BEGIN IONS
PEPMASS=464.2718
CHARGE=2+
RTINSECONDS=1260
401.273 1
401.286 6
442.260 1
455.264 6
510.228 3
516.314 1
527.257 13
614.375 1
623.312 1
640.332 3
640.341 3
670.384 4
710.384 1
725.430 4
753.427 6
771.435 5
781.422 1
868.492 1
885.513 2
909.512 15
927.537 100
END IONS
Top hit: RTGPDLLR (99%)
Modified residues: none
Chemical formula: C39H70N14O12
Explained intensity: 85%
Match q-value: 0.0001
Observed mass: 926.529 Da
Assigned peaks: 401.29: y3, 455.26: precursor-H2O++, 510.23: b5-NH3, 516.31: y4, 527.26: b5, 623.31: b6-NH3, 640.34: b6, 670.38: y6, 725.43: a7, 753.43: b7, 771.44: y7, 927.54: precursor

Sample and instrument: Species: Flavobacterium johnsoniae. Experimental condition: medium: CYE medium. Protein digestion was performed with trypsin. Acquisition instrument: timsTOF Pro.